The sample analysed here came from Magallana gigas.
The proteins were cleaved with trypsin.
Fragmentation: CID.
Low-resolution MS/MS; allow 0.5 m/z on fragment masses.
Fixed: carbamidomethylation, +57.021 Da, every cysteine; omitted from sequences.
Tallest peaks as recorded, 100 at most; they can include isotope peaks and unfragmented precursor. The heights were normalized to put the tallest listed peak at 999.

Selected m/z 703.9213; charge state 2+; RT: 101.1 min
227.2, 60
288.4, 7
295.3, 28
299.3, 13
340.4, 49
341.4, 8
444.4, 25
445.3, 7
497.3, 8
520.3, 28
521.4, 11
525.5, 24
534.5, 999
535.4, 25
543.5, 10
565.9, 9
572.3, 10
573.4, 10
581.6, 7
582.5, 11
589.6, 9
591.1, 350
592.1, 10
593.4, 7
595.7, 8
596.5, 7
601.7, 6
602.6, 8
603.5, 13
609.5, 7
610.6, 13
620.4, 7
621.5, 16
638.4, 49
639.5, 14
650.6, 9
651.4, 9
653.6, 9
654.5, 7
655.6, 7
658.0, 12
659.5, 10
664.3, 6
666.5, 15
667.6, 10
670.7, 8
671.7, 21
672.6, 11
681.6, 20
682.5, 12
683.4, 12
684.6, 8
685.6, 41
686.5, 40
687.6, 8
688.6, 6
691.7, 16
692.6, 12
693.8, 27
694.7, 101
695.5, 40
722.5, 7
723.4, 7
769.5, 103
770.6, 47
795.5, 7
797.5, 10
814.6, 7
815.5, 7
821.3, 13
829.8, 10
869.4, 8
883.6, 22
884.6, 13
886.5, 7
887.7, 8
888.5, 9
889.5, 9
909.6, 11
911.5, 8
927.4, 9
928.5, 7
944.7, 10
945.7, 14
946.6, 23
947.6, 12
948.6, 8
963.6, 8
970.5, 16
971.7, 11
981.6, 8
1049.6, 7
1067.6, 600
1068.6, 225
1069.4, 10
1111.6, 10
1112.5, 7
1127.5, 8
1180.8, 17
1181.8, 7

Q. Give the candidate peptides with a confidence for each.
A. LLIPSNPEVGVLR (prob. 99%)

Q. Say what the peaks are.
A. 444.4 -> y4, 769.5 -> y7, 883.6 -> y8, 1067.6 -> y10, 534.5 -> y10(2+), 591.1 -> y11(2+), 227.2 -> b2, 340.4 -> b3, 638.4 -> b6, 946.6 -> b9-NH3, 694.7 -> parent-H2O(2+), 445.3 -> y4 isotope, 639.5 -> b6 isotope, 770.6 -> y7 isotope, 884.6 -> y8 isotope, 947.6 -> b9-NH3 isotope, 1068.6 -> y10 isotope

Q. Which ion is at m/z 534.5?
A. That's y10(2+) at m/z 534.5, in other words the last 10 residues (PSNPEVGVLR), charge 2+.